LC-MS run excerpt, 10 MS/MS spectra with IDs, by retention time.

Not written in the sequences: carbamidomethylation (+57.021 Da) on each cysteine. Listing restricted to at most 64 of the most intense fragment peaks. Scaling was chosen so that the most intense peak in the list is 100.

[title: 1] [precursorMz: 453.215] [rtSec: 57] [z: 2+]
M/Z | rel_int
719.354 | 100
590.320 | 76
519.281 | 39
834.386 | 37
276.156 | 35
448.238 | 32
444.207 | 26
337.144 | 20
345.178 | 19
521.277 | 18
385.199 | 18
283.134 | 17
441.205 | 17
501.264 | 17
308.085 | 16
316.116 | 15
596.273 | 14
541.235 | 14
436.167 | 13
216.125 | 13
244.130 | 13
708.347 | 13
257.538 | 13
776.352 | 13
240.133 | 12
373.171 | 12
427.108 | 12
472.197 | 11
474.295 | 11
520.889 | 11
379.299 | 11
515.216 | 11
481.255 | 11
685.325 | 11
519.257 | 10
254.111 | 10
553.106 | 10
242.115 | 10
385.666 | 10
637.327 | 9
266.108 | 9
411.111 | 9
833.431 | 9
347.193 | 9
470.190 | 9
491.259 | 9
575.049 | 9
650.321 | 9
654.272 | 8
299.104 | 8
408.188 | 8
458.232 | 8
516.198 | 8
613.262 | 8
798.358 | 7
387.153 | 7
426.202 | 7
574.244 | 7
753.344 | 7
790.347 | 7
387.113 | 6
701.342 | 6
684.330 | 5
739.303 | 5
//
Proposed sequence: ADEAATAEK
P(correct): 99%
Chemical formula: C36H60N10O17
Explained peaks: 244.130 is internal AAT, 276.156 is y(2), 316.116 is b(3), 347.193 is y(3), 373.171 is internal EAAT, 387.153 is b(4), 444.207 is parent-H2O(2+), 448.238 is y(4), 501.264 is y(5)-H2O, 519.281 is y(5), 541.235 is b(6)-H2O, 590.320 is y(6), 701.342 is y(7)-H2O, 719.354 is y(7), 834.386 is y(8)

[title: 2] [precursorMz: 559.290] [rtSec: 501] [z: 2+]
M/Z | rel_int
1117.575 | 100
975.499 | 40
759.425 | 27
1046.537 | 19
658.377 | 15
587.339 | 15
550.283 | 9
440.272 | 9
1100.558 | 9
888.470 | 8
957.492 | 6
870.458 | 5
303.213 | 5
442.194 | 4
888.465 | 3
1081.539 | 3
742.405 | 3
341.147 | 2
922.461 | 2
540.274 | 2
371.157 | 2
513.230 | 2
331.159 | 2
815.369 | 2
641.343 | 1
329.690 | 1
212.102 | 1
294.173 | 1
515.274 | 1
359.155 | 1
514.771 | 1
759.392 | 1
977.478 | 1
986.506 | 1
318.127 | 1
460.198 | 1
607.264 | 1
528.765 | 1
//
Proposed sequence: AASETAFHKR
P(correct): 99%
Chemical formula: C48H76N16O15
Explained peaks: 212.102 is b(3)-H2O, 303.213 is y(2), 318.127 is internal SET, 329.690 is y(5)(2+), 331.159 is a(4), 341.147 is b(4)-H2O, 359.155 is b(4), 440.272 is y(3), 442.194 is b(5)-H2O, 460.198 is b(5), 513.230 is b(6)-H2O, 514.771 is y(9)-H2O(2+), 515.274 is y(9)-H2O(2+) 13C, 550.283 is parent-H2O(2+), 587.339 is y(4), 641.343 is y(5)-NH3, 658.377 is y(5), 742.405 is y(6)-NH3, 759.425 is y(6), 815.369 is b(8), 870.458 is y(7)-H2O, 888.470 is y(7), 957.492 is y(8)-H2O, 975.499 is y(8), 1046.537 is y(9), 1117.575 is parent

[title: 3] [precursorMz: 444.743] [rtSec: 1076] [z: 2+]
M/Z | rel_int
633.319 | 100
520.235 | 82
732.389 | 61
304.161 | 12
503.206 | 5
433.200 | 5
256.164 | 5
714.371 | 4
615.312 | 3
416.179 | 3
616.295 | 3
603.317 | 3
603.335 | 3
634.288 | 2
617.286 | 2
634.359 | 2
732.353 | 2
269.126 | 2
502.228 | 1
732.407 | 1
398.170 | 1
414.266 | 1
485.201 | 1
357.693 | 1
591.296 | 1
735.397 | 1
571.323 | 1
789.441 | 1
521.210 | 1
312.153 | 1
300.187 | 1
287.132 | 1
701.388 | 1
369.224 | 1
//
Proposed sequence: GVVLSEER
P(correct): 99%
Chemical formula: C37H65N11O14
Explained peaks: 256.164 is b(3), 287.132 is y(2)-NH3, 304.161 is y(2), 357.693 is y(6)-H2O(2+), 416.179 is y(3)-NH3, 433.200 is y(3), 502.228 is y(4)-H2O, 503.206 is y(4)-NH3, 520.235 is y(4), 615.312 is y(5)-H2O, 616.295 is y(5)-NH3, 633.319 is y(5), 714.371 is b(7), 732.389 is y(6)

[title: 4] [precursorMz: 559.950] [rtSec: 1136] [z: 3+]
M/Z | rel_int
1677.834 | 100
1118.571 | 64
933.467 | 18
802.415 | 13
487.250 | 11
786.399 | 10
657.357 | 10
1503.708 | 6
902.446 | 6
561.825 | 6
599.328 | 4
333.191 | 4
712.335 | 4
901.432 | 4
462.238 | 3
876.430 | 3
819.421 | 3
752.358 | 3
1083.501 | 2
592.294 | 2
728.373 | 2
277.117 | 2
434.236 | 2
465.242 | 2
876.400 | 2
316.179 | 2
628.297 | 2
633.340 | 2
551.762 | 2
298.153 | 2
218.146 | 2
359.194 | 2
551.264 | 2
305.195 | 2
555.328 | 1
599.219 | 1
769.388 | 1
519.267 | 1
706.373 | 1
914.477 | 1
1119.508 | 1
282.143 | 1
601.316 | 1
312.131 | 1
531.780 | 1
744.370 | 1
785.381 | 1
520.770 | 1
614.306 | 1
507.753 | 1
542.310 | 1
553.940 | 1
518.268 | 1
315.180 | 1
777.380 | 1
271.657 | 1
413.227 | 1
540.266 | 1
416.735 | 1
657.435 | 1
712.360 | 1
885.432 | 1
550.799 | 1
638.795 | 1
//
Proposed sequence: VRDFATADGADRIDR
P(correct): 90%
Chemical formula: C69H112N24O25
Explained peaks: 271.657 is y(4)-NH3(2+), 518.268 is b(4), 542.310 is y(4)-NH3, 553.940 is parent-H2O(3+), 728.373 is y(6)-NH3, 744.370 is b(7)-NH3, 752.358 is b(14)(2+), 785.381 is y(7)-NH3, 802.415 is y(7), 876.430 is b(8), 1119.508 is b(11), 1503.708 is b(14), 1677.834 is parent
Probably mixed in: GKFEGLGPDAK (2+), giving 333.191 is b(3), 487.250 is y(5), 657.357 is y(7), 786.399 is y(8), 901.432 is b(9), 933.467 is y(9)

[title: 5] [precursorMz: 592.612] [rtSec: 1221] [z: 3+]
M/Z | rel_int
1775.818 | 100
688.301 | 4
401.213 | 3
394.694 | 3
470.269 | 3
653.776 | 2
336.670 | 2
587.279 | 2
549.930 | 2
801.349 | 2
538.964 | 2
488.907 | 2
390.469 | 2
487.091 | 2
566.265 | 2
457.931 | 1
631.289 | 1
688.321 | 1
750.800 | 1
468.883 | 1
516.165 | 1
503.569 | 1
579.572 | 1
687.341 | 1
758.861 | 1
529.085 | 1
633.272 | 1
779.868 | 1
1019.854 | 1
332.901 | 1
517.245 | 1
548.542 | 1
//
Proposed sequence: EALRPFCDDRDPER
P(correct): 90%
Chemical formula: C73H114N24O26S
Explained peaks: 336.670 is y(5)(2+), 401.213 is y(3), 470.269 is b(4), 653.776 is y(10)(2+), 688.301 is b(11)(2+), 801.349 is b(13)(2+)

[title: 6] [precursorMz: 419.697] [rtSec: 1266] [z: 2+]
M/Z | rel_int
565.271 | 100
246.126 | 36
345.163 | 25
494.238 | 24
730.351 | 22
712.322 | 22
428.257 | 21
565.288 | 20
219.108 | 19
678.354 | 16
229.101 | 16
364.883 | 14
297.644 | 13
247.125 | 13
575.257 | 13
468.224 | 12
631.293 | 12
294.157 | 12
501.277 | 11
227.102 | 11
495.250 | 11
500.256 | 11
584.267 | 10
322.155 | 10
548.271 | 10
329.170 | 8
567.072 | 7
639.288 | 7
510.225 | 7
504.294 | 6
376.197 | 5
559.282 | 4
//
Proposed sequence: CIAFDGR
P(correct): 90%
Chemical formula: C35H55N11O11S
Explained peaks: 246.126 is a(2), 345.163 is b(3), 494.238 is y(4), 565.271 is y(5), 678.354 is y(6)

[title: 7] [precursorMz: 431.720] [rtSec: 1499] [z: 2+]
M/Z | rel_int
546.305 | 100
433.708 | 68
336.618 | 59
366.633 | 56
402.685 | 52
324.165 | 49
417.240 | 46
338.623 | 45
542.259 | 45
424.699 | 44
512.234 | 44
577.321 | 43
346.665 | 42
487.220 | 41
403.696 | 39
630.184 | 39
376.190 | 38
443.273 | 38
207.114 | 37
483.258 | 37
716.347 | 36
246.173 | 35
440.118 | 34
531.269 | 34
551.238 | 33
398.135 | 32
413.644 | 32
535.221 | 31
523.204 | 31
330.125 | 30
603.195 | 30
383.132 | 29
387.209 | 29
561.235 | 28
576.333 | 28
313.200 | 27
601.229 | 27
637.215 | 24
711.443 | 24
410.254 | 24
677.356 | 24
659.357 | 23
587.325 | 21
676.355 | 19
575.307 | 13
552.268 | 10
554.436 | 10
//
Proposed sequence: WTVDDVK
P(correct): 90%
Chemical formula: C39H59N9O13
Explained peaks: 387.209 is b(3), 575.307 is y(5), 676.355 is y(6)

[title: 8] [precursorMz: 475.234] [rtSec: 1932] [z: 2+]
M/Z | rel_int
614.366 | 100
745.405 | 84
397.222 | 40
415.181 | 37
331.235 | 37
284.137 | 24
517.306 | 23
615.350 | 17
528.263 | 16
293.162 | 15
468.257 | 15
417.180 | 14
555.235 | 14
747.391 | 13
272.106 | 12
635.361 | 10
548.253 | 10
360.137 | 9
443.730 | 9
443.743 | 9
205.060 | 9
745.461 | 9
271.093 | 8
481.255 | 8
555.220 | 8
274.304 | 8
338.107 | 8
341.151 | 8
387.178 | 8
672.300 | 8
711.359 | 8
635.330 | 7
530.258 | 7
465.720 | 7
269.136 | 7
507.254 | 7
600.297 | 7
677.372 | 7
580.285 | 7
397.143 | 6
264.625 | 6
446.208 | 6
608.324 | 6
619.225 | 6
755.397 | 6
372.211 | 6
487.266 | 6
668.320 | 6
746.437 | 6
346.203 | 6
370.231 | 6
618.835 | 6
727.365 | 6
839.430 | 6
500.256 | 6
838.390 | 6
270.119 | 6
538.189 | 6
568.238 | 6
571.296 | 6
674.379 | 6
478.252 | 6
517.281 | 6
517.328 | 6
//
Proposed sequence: GM(+15.99)MPWIAK
P(correct): 95%
Chemical formula: C43H68N10O10S2
Explained peaks: 272.106 is b(3)-CH4SO, 331.235 is y(3), 397.222 is internal PWI, 415.181 is internal MPW, 468.257 is internal PWIA, 517.306 is y(4), 528.263 is internal MPWI, 555.235 is b(5)-CH4SO, 614.366 is y(5), 619.225 is b(5), 668.320 is b(6)-CH4SO, 745.405 is y(6)

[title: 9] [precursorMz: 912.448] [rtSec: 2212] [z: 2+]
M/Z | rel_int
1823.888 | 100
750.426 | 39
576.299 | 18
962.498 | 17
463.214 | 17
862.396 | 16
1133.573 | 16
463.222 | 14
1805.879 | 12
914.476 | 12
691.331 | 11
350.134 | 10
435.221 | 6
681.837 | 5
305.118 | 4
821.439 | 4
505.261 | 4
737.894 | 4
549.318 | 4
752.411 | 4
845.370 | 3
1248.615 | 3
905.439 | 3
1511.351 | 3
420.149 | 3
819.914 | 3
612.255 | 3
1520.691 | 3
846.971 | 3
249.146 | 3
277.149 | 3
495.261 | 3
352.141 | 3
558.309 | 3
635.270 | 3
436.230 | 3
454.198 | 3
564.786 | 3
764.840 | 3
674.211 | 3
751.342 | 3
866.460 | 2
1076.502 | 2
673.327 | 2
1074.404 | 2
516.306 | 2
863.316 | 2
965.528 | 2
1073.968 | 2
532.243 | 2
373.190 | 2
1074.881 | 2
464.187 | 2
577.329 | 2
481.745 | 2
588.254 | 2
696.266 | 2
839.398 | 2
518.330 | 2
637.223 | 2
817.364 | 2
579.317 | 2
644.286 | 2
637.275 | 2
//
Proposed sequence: GEYIIDGNPDPHDILR
P(correct): 90%
Chemical formula: C80H122N22O27
Explained peaks: 350.134 is b(3), 435.221 is a(4), 463.222 is b(4), 516.306 is y(4), 576.299 is b(5), 673.327 is b(6)-H2O, 691.331 is b(6), 737.894 is y(13)(2+), 750.426 is y(6), 845.370 is b(8)-NH3, 862.396 is b(8), 962.498 is y(8), 1133.573 is y(10), 1248.615 is y(11), 1823.888 is parent

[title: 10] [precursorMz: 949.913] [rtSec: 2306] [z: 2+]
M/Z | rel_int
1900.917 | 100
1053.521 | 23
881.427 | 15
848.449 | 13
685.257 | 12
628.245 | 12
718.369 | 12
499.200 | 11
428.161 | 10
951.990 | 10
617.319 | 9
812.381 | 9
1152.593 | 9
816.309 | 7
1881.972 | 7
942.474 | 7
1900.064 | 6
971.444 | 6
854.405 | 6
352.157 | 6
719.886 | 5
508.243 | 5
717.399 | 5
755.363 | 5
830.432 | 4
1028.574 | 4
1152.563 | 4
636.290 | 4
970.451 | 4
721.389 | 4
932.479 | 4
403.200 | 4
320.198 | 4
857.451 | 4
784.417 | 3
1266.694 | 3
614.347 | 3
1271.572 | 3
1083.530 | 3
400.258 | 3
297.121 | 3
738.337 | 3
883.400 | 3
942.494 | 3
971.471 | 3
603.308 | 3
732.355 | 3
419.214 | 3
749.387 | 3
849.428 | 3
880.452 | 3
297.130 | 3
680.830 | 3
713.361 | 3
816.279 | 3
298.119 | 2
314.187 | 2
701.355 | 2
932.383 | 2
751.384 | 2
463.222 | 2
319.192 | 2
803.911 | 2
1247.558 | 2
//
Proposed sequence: (-17.03)-QGQMAEGMLSAGGTDYTAK
P(correct): 99%
Chemical formula: C78H123N21O30S2
Explained peaks: 297.121 is b(3), 319.192 is y(3), 403.200 is internal MLSA, 428.161 is b(4), 499.200 is b(5), 628.245 is b(6), 636.290 is y(13)(2+), 685.257 is b(7), 738.337 is y(7)-NH3, 755.363 is y(7), 812.381 is y(8), 816.309 is b(8), 883.400 is y(9), 970.451 is y(10), 1083.530 is y(11), 1271.572 is y(13)

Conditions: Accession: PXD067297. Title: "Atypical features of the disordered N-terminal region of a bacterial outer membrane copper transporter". Origin (species): Caulobacter vibrioides NA1000. Conditions of this sample: strain: NA1000; medium: PYE. Protein cleavage by trypsin. Measurements were performed with timsTOF Pro as the instrument.